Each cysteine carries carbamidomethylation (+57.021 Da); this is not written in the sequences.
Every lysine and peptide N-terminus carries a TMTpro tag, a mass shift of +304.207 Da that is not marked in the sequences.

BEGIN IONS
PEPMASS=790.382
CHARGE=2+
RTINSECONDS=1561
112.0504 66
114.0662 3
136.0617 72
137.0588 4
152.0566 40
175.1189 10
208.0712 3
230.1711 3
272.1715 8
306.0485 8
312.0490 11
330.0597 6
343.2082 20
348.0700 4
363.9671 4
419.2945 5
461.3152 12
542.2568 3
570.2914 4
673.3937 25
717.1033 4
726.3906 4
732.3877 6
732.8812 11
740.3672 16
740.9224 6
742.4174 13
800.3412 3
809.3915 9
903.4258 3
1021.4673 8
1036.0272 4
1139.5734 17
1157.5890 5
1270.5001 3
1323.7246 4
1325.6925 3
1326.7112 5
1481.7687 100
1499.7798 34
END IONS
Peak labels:
- 673.3937: b(3)
- 343.2082: y(3)
- 1139.5734: b(8)-H3PO4
- 740.3672: y(7)
- 742.4174: b(4)-H3PO4
- 461.3152: b(1)
- 175.1189: y(1)
- 809.3915: y(8)-H3PO4
- 1021.4673: y(10)-H3PO4
- 272.1715: y(2)
- 570.2914: b(8)-H3PO4(2+)
Plausible peptides:
1) RPDS(+79.97)PGQDAPR: confident, 99%
Theoretical neutral mass: 1578.7476 Da
Bond coverage: 6 of 10
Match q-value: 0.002
Protein match: APC membrane recruitment protein 2 (Amer2, A0A0G2JWK6)
Residues: 240-250
Taxon: Rattus norvegicus
Stretches of unproven order: P2-D3, P5-D8

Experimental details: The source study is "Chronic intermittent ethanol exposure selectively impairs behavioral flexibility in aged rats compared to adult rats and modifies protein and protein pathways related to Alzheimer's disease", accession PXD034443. Source organism: Rattus norvegicus. Conditions of this sample: material: hippocampus; time: young adult (8 weeks old at start); extract: phosphopeptide enrichment; tmt mix: ethanol gavage and water gavage rats; fraction: 10. Proteolytic enzyme: trypsin. Instrument | Q Exactive HF.